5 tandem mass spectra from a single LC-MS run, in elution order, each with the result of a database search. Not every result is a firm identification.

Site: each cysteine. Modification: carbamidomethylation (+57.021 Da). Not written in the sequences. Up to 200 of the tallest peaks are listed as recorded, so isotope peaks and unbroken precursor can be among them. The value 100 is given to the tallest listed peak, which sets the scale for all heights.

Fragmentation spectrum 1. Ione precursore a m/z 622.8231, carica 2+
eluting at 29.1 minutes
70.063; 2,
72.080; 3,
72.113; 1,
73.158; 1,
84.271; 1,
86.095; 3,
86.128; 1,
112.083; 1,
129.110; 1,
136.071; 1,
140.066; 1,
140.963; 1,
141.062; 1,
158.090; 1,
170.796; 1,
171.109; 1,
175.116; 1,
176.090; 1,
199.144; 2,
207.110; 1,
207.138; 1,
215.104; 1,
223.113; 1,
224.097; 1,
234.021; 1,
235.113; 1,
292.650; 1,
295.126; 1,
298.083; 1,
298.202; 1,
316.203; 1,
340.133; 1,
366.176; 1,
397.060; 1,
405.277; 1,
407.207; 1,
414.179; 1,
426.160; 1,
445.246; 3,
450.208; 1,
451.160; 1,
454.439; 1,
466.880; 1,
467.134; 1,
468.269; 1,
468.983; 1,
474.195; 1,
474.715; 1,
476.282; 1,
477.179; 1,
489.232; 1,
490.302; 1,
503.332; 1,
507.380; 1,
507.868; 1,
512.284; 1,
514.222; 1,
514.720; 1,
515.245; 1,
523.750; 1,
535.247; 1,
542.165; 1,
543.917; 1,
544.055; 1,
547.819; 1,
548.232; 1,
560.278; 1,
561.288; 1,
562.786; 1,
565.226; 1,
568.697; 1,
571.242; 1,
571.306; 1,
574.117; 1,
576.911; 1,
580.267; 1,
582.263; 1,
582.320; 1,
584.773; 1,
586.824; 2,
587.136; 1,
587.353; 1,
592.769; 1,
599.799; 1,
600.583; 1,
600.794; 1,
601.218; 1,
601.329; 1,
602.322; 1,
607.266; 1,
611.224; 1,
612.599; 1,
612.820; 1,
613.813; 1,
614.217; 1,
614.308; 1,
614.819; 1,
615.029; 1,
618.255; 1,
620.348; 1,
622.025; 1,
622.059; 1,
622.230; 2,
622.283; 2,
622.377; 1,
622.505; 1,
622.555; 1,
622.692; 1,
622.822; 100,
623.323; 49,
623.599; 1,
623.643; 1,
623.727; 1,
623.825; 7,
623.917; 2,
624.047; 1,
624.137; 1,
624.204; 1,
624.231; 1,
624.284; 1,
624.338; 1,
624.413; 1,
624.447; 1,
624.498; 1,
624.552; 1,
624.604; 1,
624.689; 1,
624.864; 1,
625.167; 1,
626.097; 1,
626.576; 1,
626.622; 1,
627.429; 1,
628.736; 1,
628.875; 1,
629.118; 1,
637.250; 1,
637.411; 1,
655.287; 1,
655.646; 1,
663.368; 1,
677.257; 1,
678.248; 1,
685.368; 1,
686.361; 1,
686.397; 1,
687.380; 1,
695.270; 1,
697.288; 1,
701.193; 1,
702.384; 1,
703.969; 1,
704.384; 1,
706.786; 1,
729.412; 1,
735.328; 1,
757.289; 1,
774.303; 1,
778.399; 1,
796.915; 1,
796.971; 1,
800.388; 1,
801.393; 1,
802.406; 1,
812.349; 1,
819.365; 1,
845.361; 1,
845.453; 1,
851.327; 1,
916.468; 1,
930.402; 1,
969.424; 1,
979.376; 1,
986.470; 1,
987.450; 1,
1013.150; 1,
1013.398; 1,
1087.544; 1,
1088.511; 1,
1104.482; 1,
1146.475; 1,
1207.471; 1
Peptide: VVVIHDDVNGR plus a sodium ion in place of a proton (+21.982 Da), site not determined (90%)
Source protein: Lipoprotein (HFX_0491, I3R1W2) | Protein positions: 144-154 | Taxon: Haloferax mediterranei
Peak identities: [(72.080, "imm. V"), (86.095, "imm. L/I"), (158.090, "y1-NH3"), (175.116, "y1"), (199.144, "b2"), (445.246, "y4"), (515.245, "y9-NH3 2+"), (523.750, "y9 2+"), (560.278, "y5"), (613.813, "parent-H2O 2+"), (614.308, "parent-NH3 2+"), (622.822, "parent 2+"), (623.323, "parent 2+ M+1"), (685.368, "b6"), (697.288, "y6"), (800.388, "b7"), (801.393, "b7 M+1"), (930.402, "y8-NH3")]

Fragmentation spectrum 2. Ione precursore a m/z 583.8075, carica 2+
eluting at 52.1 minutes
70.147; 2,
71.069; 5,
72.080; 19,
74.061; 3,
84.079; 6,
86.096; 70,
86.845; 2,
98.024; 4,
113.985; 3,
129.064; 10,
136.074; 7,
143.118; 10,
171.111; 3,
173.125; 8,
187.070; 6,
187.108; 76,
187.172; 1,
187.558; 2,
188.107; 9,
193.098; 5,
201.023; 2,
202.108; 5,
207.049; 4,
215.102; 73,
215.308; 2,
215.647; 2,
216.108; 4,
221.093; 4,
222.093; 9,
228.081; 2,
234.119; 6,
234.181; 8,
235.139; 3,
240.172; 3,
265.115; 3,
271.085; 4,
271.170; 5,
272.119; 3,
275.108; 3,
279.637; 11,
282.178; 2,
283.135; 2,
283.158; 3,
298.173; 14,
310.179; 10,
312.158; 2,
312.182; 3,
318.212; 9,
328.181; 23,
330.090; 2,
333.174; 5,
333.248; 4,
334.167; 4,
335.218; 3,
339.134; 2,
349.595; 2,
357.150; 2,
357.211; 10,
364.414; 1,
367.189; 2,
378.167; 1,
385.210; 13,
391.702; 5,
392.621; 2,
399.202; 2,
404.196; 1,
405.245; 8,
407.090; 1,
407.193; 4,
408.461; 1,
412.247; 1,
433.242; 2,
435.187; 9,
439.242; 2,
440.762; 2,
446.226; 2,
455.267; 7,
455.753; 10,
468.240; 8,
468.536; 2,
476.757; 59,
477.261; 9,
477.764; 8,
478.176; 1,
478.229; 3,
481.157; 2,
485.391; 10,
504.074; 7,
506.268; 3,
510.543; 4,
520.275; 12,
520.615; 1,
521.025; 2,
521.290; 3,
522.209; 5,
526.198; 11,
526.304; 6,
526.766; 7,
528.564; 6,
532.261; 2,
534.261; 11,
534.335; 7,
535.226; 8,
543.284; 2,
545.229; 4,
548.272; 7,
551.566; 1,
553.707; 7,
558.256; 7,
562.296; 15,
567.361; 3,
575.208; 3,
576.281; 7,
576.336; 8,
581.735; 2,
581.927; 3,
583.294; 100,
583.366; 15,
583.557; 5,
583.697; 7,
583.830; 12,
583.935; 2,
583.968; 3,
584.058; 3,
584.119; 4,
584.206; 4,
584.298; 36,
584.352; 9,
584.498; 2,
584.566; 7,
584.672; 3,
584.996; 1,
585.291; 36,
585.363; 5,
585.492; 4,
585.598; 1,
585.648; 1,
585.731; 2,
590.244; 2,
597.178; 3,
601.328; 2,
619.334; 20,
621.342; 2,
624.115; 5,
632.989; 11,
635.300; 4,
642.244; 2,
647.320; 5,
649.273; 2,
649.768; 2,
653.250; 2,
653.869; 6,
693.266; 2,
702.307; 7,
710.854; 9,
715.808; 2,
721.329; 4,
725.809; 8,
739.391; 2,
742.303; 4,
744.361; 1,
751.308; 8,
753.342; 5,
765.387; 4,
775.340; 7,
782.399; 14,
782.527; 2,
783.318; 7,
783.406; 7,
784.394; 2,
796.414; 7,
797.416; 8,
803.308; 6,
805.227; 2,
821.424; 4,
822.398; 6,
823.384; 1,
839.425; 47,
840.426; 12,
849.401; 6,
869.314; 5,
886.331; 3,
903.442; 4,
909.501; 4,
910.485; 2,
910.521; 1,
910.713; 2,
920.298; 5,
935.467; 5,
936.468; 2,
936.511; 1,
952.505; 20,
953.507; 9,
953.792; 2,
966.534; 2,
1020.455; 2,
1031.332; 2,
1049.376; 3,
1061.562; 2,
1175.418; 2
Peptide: DVLGYVDSKK[+43.0058] (70%) or DVLGYVDSK[+43.0058]K (15%)
Source protein: Small ribosomal subunit protein eS4 (rps4E, I3R7P7) | Protein positions: 45-54 | Taxon: Haloferax mediterranei
Peak identities, assuming the first: [(72.080, "imm. V"), (86.096, "imm. L/I"), (136.074, "imm. Y"), (143.118, "internal-LG-CO"), (171.111, "internal-LG"), (187.108, "a2"), (193.098, "internal-GY-CO"), (215.102, "b2"), (216.108, "b2 M+1"), (221.093, "internal-GY"), (310.179, "y5 2+"), (318.212, "y2"), (328.181, "b3"), (357.211, "a4"), (367.189, "b4-H2O"), (378.167, "internal-YVD"), (385.210, "b4"), (391.702, "y6 2+"), (405.245, "y3"), (433.242, "internal-VLGY"), (435.187, "internal-GYVD"), (468.240, "y8-NH3 2+"), (476.757, "y8 2+"), (477.261, "y8 2+ M+1"), (477.764, "y8 2+ M+2"), (520.275, "y4"), (548.272, "b5"), (601.328, "y5-H2O"), (619.334, "y5"), (744.361, "b7-H2O"), (765.387, "y6-NH3"), (782.399, "y6"), (783.406, "y6 M+1"), (821.424, "y7-H2O"), (822.398, "y7-NH3"), (839.425, "y7"), (840.426, "y7 M+1"), (849.401, "b8"), (935.467, "y8-NH3"), (936.468, "y8-NH3 M+1"), (952.505, "y8"), (953.507, "y8 M+1")]

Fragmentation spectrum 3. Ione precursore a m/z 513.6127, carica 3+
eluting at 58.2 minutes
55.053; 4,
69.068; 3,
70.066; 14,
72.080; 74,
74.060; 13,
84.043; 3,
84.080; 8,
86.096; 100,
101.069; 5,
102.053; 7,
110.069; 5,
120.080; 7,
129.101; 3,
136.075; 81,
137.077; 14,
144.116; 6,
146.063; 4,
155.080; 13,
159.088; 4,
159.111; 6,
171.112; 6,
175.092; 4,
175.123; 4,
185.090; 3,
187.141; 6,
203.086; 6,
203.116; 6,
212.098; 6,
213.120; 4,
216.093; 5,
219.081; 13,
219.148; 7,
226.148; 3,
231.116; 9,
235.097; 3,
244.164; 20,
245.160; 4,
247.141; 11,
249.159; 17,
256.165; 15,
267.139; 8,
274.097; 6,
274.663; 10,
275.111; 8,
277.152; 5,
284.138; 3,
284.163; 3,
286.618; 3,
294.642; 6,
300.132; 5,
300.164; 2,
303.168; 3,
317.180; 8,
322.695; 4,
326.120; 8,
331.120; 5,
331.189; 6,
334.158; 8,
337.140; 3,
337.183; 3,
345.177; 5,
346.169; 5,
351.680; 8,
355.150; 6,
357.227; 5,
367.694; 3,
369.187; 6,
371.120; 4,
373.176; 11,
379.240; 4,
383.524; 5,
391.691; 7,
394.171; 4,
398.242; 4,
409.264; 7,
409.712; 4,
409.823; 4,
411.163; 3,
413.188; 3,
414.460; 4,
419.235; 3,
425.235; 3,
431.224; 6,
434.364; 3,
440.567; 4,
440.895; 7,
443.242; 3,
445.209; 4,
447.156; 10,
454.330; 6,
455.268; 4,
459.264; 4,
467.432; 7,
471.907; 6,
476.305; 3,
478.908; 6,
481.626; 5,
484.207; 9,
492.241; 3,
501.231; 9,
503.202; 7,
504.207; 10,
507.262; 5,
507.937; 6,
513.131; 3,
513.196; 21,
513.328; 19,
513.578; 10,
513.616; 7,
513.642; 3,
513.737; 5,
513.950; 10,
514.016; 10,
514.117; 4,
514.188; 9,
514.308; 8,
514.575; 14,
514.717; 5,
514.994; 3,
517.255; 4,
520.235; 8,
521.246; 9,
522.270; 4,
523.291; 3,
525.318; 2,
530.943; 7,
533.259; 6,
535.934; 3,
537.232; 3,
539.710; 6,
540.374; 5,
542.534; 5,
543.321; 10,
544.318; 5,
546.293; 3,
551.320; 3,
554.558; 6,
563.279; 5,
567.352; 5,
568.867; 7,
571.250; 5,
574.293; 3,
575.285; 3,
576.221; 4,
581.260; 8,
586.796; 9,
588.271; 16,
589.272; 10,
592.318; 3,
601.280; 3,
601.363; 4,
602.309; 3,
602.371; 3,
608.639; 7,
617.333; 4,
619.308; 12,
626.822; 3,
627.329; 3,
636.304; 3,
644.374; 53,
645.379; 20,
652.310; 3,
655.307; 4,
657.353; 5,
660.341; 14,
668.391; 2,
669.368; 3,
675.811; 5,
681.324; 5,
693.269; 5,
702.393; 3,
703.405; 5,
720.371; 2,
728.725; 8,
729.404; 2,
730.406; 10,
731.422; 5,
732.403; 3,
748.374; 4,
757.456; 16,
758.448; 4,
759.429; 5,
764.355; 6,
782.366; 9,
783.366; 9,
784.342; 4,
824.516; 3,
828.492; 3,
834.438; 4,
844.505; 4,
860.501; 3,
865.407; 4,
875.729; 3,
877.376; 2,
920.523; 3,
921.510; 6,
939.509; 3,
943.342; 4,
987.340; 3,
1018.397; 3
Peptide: VFTDGVYITQK[+43.0058]PK (75%) or VFTDGVYITQKPK[+43.0058] (15%)
Source protein: Large ribosomal subunit protein uL6 (rplF, I3R7P3) | Protein positions: 162-174 | Taxon: Haloferax mediterranei
Peak identities, assuming the first: [(70.066, "imm. P"), (72.080, "imm. V"), (74.060, "y1 2+"), (84.043, "imm. Q-NH3"), (84.080, "imm. K-NH3"), (86.096, "imm. L/I"), (101.069, "imm. Q"), (120.080, "imm. F"), (129.101, "y1-H2O"), (136.075, "imm. Y"), (137.077, "imm. Y M+1"), (219.148, "a2"), (244.164, "y2"), (247.141, "b2"), (249.159, "internal-YI-CO"), (277.152, "internal-YI"), (300.164, "internal-QK[+43.0058]"), (398.242, "y3-NH3"), (445.209, "b4-H2O"), (492.241, "a5"), (507.937, "parent-NH3 3+"), (520.235, "b5"), (543.321, "y4"), (619.308, "b6"), (644.374, "y5"), (645.379, "y5 M+1"), (720.371, "y12 2+"), (757.456, "y6"), (764.355, "b7-H2O"), (782.366, "b7"), (783.366, "b7 M+1"), (920.523, "y7")]

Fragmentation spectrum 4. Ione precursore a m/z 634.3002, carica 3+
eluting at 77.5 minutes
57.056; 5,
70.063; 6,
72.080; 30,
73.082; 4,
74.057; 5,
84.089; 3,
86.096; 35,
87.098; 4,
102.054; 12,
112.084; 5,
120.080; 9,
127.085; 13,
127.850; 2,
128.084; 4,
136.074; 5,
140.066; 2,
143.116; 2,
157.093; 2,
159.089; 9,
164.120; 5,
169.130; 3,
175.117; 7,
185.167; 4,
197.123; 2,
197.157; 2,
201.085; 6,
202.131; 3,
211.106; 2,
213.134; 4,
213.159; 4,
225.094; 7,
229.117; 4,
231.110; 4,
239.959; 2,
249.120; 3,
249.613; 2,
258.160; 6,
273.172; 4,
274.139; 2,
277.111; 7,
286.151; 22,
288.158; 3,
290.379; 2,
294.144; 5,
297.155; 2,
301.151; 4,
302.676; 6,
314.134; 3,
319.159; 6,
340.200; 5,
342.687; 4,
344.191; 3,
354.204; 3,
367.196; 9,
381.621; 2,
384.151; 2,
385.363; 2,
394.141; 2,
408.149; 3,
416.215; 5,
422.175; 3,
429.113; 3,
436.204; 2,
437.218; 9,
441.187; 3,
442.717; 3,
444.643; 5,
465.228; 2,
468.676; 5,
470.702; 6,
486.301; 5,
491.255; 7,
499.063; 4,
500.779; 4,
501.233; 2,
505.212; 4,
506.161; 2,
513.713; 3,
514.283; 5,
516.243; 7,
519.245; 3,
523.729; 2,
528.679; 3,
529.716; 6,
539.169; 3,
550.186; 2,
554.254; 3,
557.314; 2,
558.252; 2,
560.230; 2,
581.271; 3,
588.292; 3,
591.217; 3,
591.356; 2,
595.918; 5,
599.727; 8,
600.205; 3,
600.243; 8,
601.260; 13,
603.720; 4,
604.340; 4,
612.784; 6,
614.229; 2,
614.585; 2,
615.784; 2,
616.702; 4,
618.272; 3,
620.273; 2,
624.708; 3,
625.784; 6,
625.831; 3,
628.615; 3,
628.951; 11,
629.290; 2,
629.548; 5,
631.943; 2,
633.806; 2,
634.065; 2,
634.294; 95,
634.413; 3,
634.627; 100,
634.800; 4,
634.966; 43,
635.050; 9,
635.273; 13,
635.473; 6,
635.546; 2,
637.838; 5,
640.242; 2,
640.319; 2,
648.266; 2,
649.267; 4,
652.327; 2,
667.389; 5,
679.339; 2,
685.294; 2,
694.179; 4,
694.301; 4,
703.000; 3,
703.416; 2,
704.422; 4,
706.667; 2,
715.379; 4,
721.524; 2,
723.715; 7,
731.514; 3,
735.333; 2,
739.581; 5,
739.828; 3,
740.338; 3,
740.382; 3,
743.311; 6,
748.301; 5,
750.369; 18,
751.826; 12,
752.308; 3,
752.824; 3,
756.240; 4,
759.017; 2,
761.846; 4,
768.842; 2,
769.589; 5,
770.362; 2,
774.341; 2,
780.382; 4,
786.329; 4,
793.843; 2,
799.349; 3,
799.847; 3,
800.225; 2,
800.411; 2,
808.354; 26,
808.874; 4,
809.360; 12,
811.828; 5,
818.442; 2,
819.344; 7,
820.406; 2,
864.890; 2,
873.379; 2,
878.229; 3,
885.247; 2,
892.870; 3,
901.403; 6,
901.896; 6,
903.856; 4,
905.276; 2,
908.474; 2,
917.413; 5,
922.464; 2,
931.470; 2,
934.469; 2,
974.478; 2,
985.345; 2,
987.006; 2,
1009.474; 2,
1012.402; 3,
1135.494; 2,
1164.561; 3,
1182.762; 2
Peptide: none found

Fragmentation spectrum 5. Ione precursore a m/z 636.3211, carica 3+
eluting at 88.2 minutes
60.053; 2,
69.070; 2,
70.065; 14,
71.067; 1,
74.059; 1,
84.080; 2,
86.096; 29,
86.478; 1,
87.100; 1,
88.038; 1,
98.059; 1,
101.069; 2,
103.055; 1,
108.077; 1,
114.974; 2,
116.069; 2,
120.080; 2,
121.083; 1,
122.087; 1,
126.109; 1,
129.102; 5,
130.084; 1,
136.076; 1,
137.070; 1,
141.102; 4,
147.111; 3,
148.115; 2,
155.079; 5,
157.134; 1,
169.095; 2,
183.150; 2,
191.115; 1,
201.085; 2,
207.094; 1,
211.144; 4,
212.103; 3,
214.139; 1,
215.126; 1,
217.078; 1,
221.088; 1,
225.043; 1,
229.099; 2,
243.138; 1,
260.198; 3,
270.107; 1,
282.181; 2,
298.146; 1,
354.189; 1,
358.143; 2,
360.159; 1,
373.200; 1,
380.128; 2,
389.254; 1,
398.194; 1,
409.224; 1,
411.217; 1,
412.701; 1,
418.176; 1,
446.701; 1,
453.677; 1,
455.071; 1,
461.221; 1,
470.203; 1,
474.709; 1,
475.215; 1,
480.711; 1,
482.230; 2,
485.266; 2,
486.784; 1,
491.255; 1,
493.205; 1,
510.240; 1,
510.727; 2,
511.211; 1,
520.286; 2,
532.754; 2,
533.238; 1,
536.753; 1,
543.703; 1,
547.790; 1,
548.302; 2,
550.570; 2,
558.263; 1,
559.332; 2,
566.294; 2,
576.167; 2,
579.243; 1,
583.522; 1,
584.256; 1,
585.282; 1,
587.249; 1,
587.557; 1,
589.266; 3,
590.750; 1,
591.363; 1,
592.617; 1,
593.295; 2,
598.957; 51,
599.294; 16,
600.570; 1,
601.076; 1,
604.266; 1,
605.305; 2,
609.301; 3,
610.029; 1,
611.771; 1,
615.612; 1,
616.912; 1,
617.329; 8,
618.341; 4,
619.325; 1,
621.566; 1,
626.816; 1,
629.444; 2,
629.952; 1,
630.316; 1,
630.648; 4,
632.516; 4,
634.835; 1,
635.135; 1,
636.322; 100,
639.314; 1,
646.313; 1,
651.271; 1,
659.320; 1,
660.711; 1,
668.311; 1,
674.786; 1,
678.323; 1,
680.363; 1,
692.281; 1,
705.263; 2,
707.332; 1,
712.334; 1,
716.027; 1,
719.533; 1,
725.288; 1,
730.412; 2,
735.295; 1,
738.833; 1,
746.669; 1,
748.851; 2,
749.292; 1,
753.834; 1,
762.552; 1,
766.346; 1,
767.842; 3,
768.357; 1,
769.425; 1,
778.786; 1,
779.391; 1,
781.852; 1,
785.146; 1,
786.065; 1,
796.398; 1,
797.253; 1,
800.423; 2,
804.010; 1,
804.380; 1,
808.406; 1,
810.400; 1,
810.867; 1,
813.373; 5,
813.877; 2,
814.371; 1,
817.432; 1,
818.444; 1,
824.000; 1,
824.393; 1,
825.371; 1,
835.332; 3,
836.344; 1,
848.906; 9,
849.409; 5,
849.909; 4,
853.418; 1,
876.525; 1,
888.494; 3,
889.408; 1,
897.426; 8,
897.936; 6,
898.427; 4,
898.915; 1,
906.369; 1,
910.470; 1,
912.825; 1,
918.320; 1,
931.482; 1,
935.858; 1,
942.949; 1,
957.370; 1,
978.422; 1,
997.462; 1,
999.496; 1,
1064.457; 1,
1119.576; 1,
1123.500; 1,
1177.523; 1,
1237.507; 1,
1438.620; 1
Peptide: IPAESAEDLAASLPMEIK with a sodium ion in place of a proton (+21.982 Da); the site is not settled (90%)
Source protein: DUF2267 domain-containing protein (HFX_1777, I3R5H2) | Protein positions: 37-54 | Taxon: Haloferax mediterranei
Peak identities: [(70.065, "imm. P"), (71.067, "imm. P M+1"), (74.059, "y1 2+"), (84.080, "imm. K-NH3"), (86.096, "imm. L/I"), (87.100, "imm. L/I M+1"), (122.087, "y2-NH3 2+"), (129.102, "y1-H2O"), (130.084, "y1-NH3"), (147.111, "y1"), (183.150, "a2"), (211.144, "b2"), (260.198, "y2"), (282.181, "b3"), (358.143, "internal-PME"), (409.224, "y7 2+"), (411.217, "b4"), (520.286, "y4"), (605.305, "y11 2+"), (617.329, "y5"), (630.316, "parent-H2O 3+"), (630.648, "parent-NH3 3+"), (730.412, "y6"), (748.851, "y14 2+"), (800.423, "y7-NH3"), (804.380, "y15-H2O 2+"), (813.373, "y15 2+"), (813.877, "y15 2+ M+1"), (817.432, "y7"), (835.332, "b8"), (848.906, "y16 2+"), (849.409, "y16 2+ M+1"), (849.909, "y16 2+ M+2"), (888.494, "y8"), (897.426, "y17 2+"), (1177.523, "b12")]

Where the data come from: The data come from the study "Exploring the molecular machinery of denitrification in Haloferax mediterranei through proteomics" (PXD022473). Origin (species): Haloferax mediterranei ATCC 33500. Sample details: strain: R-4 (ATCC 33500); material: membrane fraction (detergent micelles); genotype: wild type; treatment: anaerobic with 50 mM nitrate (denitrifying); time: 6 days anaerobic incubation; medium: 20% salt water with 0.5% yeast extract; extract: Triton X-100 solubilised membrane proteins; method: reversed-phase peptide LC, positive ESI QTOF, Auto MS/MS. Protein digestion was performed with trypsin. Tandem mass spectra were obtained by CID.